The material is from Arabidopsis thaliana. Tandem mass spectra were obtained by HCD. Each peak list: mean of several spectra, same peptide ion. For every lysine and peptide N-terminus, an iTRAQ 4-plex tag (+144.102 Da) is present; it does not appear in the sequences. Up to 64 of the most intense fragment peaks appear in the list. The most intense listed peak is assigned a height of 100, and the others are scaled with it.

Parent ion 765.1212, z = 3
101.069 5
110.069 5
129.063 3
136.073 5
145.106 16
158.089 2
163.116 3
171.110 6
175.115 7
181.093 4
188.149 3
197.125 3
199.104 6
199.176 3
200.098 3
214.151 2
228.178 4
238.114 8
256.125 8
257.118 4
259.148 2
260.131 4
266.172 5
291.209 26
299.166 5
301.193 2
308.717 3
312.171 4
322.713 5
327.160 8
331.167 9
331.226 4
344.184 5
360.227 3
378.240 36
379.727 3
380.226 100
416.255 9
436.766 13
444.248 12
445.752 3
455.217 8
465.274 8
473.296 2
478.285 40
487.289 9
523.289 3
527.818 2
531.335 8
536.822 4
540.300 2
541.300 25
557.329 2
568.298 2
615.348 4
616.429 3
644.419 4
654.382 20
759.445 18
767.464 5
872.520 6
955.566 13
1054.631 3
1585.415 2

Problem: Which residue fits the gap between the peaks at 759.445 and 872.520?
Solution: A gap of 113.075 fits leucine or isoleucine (L/I), residue mass 113.084.

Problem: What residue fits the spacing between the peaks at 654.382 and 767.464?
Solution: gap=113.082; residue=leucine or isoleucine (L/I); residue mass=113.084

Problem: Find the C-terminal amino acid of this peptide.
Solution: That is lysine (K).

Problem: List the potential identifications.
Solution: {"NKIDITVPTGAQIIYSK": "99%"}

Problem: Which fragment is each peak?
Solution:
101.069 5 Imm-Q
110.069 5 unassigned
129.063 3 GA internal
136.073 5 Imm-Y
145.106 16 tag ion
158.089 2 unassigned
163.116 3 unassigned
171.110 6 PT-CO internal
175.115 7 unassigned
181.093 4 PT-H2O internal
188.149 3 unassigned
197.125 3 VP internal
199.104 6 PT internal
199.176 3 unassigned
200.098 3 AQ internal
214.151 2 unassigned
228.178 4 unassigned
238.114 8 PTG-H2O internal
256.125 8 PTG internal
257.118 4 GAQ internal
259.148 2 b(1)
260.131 4 unassigned
266.172 5 b(2)^2+
291.209 26 y(1)
299.166 5 unassigned
301.193 2 unassigned
308.717 3 unassigned
312.171 4 unassigned
322.713 5 b(3)^2+
327.160 8 PTGA internal
331.167 9 unassigned
331.226 4 unassigned
344.184 5 unassigned
360.227 3 y(2)-H2O
378.240 36 y(2)
379.727 3 unassigned
380.226 100 b(4)^2+
416.255 9 unassigned
436.766 13 b(5)^2+
444.248 12 unassigned
445.752 3 unassigned
455.217 8 PTGAQ internal
465.274 8 unassigned
473.296 2 unassigned
478.285 40 b(6)-H2O^2+
487.289 9 b(6)^2+
523.289 3 y(3)-H2O
527.818 2 b(7)-H2O^2+
531.335 8 b(2)
536.822 4 b(7)^2+
540.300 2 unassigned
541.300 25 y(3)
557.329 2 unassigned
568.298 2 PTGAQI internal
615.348 4 unassigned
616.429 3 a(3)
644.419 4 b(3)
654.382 20 y(4)
759.445 18 b(4)
767.464 5 y(5)
872.520 6 b(5)
955.566 13 b(6)-H2O
1054.631 3 b(7)-H2O
1585.415 2 unassigned

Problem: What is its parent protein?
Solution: 20 kDa chaperonin, chloroplastic (CPN20, O65282), residues 111 to 127.

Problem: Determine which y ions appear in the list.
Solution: y1, y2, y3, y4 and y5.